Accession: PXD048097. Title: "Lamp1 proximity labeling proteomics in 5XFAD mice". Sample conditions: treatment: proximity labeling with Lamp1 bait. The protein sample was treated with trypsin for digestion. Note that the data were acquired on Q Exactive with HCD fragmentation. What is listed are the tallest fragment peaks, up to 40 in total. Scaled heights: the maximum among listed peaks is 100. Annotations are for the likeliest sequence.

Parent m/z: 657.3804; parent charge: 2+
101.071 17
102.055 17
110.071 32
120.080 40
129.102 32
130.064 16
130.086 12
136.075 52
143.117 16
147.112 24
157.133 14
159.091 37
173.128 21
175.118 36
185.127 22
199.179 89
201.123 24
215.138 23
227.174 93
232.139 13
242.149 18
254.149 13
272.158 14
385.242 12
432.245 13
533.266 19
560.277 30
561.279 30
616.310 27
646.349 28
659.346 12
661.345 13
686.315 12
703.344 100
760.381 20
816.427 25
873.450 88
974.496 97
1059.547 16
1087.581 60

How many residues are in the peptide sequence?
Number of residues: 12.

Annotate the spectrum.
175.118 y1, 616.310 y5, 703.344 y6, 816.427 y7, 873.450 y8, 974.496 y9, 1087.581 y10, 227.174 b2, 686.315 y6-NH3, 199.179 a2, 173.128 int(IS-CO), 201.123 int(IS), 215.138 int(LT), 254.149 int(LTG-H2O), 272.158 int(LTG), 385.242 int(LLTG), 101.071 Q immonium

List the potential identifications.
1. LLLTGISAQQNR, 99%